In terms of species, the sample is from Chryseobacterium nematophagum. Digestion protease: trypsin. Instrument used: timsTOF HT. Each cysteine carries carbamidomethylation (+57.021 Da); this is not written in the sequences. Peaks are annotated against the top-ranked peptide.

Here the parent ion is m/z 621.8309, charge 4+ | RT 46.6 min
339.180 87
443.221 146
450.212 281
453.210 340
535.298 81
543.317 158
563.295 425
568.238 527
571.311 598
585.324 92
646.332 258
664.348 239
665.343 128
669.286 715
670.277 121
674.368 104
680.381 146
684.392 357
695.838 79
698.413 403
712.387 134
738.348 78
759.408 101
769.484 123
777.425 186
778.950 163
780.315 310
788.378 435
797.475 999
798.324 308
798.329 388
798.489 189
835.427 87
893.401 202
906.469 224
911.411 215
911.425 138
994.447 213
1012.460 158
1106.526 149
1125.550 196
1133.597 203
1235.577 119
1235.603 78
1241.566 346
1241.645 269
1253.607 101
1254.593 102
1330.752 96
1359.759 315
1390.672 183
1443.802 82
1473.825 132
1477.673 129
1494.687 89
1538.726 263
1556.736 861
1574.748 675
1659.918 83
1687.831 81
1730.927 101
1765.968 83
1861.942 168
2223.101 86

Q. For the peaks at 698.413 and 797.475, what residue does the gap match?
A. The spacing of 99.062 matches valine (V), whose residue mass is 99.068.

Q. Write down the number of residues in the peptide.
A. 21 residues.

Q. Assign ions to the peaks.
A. y3 = 453.210; y4 = 568.238; y5 = 669.286; y6 = 798.324; y7 = 911.411; y8 = 1012.460; y9 = 1125.550; y10 = 1253.607; y11 = 1390.672; y11^2+ = 695.838; y12 = 1477.673; y13 = 1574.748; y14 = 1687.831; b6 = 698.413; b7 = 797.475; b12 = 1359.759; b12^2+ = 680.381; y6-H2O = 780.315; y7-H2O = 893.401; y8-H2O = 994.447; y10-H2O = 1235.603; y13-H2O = 1556.736; y14-H2O^2+ = 835.427; b14-NH3^2+ = 778.950; a7 = 769.484; int(PSHQ) = 450.212; int(PSHQI) = 563.295

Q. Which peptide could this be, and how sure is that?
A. IIKIDDVIPSHQITLETDYDR
Confidence: 99%